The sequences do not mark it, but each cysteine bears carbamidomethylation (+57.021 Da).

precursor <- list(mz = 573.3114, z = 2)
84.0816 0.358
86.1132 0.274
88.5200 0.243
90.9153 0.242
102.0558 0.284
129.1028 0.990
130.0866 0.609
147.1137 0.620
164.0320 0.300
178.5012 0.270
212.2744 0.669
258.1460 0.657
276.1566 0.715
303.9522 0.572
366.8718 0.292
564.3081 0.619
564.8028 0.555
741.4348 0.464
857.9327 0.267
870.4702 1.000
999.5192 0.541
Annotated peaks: 147.1137 [y1], 276.1566 [y2], 741.4348 [b6], 870.4702 [b7], 999.5192 [b8], 129.1028 [y1-H2O], 130.0866 [y1-NH3], 258.1460 [y2-H2O], 564.3081 [precursor-H2O^2+], 564.8028 [precursor-NH3^2+], 84.0816 [imm. K-NH3], 102.0558 [imm. E]
Peptide call: KREVVEEEK
Probability: 0.90
Chemical formula: C48H84N14O18
Error: -0.5 ppm
Backbone bonds with an ion: 3 of 8
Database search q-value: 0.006
Protein match: Myosin-binding protein C, fast-type (Mybpc2, Q5XKE0)
Precursor neutral mass: 1144.608 Da
Residues whose order the peaks leave open: K1-E6

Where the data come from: The sample comes from Mus musculus. The protease used was trypsin. MS2 spectra: HCD, acquired on Q Exactive HF.